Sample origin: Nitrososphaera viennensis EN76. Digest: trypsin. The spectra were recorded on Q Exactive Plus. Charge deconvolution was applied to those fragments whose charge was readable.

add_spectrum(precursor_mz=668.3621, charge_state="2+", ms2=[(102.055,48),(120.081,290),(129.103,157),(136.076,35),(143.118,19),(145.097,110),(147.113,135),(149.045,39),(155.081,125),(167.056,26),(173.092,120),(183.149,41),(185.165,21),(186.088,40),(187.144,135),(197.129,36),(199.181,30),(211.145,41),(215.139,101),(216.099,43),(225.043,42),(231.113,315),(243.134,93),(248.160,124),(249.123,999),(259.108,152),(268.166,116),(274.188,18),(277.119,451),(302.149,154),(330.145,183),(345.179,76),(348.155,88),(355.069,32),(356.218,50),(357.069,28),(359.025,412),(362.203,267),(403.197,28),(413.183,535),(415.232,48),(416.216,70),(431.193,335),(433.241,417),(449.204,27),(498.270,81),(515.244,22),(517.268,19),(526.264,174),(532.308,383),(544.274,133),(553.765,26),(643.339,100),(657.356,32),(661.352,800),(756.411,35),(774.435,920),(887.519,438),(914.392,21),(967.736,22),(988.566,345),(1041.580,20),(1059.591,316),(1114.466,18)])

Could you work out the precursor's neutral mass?
The calculation (m/z − 1.00728) × 2 returns 1334.710 Da.

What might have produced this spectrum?
EFATLIEVANTK
Probability: 0.99

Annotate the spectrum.
a1+ 102.055; imm(F) 120.081; y1-H2O+ 129.103; AT-CO internal 145.097; y1+ 147.113; AT-H2O internal 155.081; AT internal 173.092; AN internal 186.088; TL-CO internal 187.144; TL-H2O internal 197.129; TL internal 215.139; NT internal 216.099; IE internal 243.134; y2+ 248.160; a2+ 249.123; b2-H2O+ 259.108; b2+ 277.119; b3-H2O+ 330.145; y3-NH3+ 345.179; b3+ 348.155; LIE internal 356.218; y3+ 362.203; y4-H2O+ 415.232; y4-NH3+ 416.216; b4-H2O+ 431.193; y4+ 433.241; b4+ 449.204; y5+ 532.308; b5-H2O+ 544.274; y6-H2O+ 643.339; b6-H2O+ 657.356; y6+ 661.352; y7+ 774.435; y8+ 887.519; y9+ 988.566

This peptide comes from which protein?
Putative chlorite dismutase (NVIE_029620, A0A060HQ41), residues 54 to 65.

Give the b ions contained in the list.
b2, b3 and b4.

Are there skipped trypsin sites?
No, none.

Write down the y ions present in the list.
y1, y2, y3, y4, y5, y6, y7, y8 and y9.